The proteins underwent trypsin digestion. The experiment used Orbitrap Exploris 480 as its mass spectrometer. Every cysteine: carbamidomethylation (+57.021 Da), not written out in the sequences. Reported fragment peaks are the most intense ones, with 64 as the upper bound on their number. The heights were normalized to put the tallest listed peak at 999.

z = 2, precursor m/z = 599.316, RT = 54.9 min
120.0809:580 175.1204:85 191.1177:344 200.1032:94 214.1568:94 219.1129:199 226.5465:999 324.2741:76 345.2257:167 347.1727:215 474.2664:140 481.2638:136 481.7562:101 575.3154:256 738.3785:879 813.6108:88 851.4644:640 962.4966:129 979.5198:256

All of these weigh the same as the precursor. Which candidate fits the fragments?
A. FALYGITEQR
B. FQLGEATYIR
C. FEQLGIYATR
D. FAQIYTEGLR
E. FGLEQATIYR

Answer: D, FAQIYTEGLR.

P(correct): 0.99
Assignments: 120.0809 = imm(F), 175.1204 = y1, 191.1177 = a2, 200.1032 = int. AQ, 219.1129 = b2, 345.2257 = y3, 347.1727 = b3, 474.2664 = y4, 481.2638 = y8-H2O++, 481.7562 = y8-NH3++, 575.3154 = y5, 738.3785 = y6, 851.4644 = y7, 962.4966 = y8-NH3, 979.5198 = y8